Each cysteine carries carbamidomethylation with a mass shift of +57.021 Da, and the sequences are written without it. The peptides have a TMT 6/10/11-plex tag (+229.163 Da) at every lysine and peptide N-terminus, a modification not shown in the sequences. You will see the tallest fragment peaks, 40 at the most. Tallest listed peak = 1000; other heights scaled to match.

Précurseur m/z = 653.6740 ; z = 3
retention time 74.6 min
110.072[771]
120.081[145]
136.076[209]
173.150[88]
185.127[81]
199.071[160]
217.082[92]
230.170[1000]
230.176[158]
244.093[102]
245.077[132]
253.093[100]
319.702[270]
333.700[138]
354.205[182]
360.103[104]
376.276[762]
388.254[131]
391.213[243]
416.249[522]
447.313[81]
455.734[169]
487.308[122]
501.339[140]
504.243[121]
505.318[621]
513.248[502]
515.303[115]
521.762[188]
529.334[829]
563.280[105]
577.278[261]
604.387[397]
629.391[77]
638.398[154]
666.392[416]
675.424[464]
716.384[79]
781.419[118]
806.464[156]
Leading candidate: WLHN[+0.9840]EDQMAVEK
Estimated probability: 99%
Runners-up: -
Theoretical neutral mass: 1957.9973 Da
Precursor mass error: +1.4 ppm
Intensity explained: 82%
Bonds covered: 11 of 11
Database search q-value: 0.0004
Organism: Homo sapiens
Neutral mass: 1958.000 Da
Residues whose order the peaks leave open: none
Annotation:
230.17	cleaved tag
529.33	b2
110.07	Imm-H
376.28	y1
505.32	y2
416.25	b1
513.25	b6++
675.42	y4
666.39	b3
604.39	y3
577.28	b7++
391.21	b4++
455.73	b5++
806.46	y5
638.40	a3
501.34	a2
333.70	b3++
245.08	int(N[+0.9840]E)
388.25	a1
487.31	y2-H2O
504.24	b6-H2O++
781.42	b4
360.10	int(N[+0.9840]ED)
244.09	int(DQ)
253.09	int(HN[+0.9840])
217.08	int(N[+0.9840]E-CO)

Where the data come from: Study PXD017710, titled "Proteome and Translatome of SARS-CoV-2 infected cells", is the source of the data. The sample originates from Homo sapiens. The sample: run type: fraction series; material: cells; fraction: 3. The digest was prepared with trypsin. MS/MS on Q Exactive HF, fragmentation by HCD.